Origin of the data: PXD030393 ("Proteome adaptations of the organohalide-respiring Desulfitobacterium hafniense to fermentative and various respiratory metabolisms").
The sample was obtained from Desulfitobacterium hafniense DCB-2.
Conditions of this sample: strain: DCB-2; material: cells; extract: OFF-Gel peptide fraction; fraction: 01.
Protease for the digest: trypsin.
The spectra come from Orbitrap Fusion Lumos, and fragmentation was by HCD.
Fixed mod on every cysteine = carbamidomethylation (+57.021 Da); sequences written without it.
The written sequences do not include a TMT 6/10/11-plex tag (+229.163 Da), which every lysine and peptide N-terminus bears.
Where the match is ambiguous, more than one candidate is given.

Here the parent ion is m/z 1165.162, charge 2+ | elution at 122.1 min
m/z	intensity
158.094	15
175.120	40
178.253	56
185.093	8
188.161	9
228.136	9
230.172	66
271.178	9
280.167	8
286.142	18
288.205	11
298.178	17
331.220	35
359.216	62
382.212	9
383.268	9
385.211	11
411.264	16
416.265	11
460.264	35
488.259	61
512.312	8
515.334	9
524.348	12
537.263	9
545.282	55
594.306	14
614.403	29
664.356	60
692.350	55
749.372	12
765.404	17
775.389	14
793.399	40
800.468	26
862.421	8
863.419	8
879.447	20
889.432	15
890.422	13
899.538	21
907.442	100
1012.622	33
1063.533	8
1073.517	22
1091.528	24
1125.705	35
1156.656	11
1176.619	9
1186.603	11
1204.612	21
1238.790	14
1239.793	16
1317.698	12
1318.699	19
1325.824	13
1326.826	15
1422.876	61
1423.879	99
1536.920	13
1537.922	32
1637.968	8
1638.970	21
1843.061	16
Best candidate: EEGFTNPSIIIVGEVVQLR (prob. 0.99)
Calculated monoisotopic mass: 2328.2892 Da | Matched intensity: 87% | Cleavages seen: 17 of 18 | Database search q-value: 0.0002 | Protein's organism: Desulfitobacterium hafniense | Residues the ladder does not order: G13-E14
Interpreted peaks: 175.120 = y1 +R | 288.205 = y2 +L | 416.265 = y3 +Q | 515.334 = y4 +V | 614.403 = y5 +V | 800.468 = y7 +GE | 899.538 = y8 +V | 1012.622 = y9 +I | 1125.705 = y10 +I | 1238.790 = y11 +I | 1325.824 = y12 +S | 1422.876 = y13 +P | 1536.920 = y14 +N | 1637.968 = y15 +T | 359.216 = b1 +E | 488.259 = b2 +E | 545.282 = b3 +G | 692.350 = b4 +F | 793.399 = b5 +T | 907.442 = b6 +N | 1091.528 = b8 +PS | 1204.612 = b9 +I | 1317.698 = b10 +I | 158.094 = y1-NH3 | 271.178 = y2-NH3 | 775.389 = b5-H2O | 889.432 = b6-H2O | 890.422 = b6-NH3 | 1073.517 = b8-H2O | 1186.603 = b9-H2O | 331.220 = a1 | 460.264 = a2 | 664.356 = a4 | 765.404 = a5 | 879.447 = a6 | 1063.533 = a8 | 1176.619 = a9 | 1156.656 = parent-NH3++ | 185.093 = int PS | 228.136 = int VQ | 280.167 = int PSI-H2O | 286.142 = int VGE | 298.178 = int PSI | 383.268 = int IIVG | 385.211 = int VGEV | 411.264 = int PSII | 524.348 = int PSIII | 230.172 = whole tag | 1239.793 = y11 isotope | 1318.699 = b10 isotope | 1326.826 = y12 isotope | 1423.879 = y13 isotope